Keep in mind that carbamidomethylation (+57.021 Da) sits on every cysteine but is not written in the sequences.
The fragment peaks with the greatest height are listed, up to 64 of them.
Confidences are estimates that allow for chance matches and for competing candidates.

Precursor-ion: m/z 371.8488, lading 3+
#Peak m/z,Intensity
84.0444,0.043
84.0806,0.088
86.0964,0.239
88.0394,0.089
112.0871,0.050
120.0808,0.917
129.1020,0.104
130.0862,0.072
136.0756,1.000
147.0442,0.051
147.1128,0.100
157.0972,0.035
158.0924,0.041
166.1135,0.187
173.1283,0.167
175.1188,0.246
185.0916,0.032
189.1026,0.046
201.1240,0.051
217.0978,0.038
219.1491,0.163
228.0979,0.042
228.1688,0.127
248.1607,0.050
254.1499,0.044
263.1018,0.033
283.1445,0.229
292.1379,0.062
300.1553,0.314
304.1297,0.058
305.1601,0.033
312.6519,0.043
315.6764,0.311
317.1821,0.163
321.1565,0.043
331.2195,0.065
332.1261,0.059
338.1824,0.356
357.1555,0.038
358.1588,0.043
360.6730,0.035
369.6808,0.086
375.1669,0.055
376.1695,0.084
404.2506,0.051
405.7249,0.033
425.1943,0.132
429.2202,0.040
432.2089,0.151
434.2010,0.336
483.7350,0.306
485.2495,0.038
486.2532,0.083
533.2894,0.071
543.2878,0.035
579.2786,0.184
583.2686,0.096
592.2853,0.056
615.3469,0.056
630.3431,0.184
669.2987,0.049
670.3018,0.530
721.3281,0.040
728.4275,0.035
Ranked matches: {"FVEEYDRR": "99%"}
Calculated monoisotopic mass: 1112.5251 Da | Intensity explained: 45% | Cleavages seen: 6 of 7 | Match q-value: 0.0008 | From protein: Angiotensin-converting enzyme (ACE, F6ZSR4) | Residues: 672-679 | Measured neutral mass: 1112.525 Da
Explained peaks:
175.1188: y1+ +R
331.2195: y2+ +R
166.1135: y2++
305.1601: y4++ +YD
369.6808: y5++ +E
434.2010: y6++ +E
483.7350: y7++ +V
158.0924: y1-NH3+
429.2202: y3-NH3+
592.2853: y4-NH3+
721.3281: y5-NH3+
360.6730: y5-H2O++
425.1943: y6-H2O++
219.1491: a2+
358.1588: internal-VEE
84.0444: E-H2O immonium
88.0394: D immonium
112.0871: R-NH3 immonium
120.0808: F immonium
136.0756: Y immonium

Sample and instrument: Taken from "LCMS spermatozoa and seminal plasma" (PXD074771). The sample is from Equus caballus. Sample details: material: seminal plasma. Digest: trypsin. MS/MS on Q Exactive HF, fragmentation by HCD.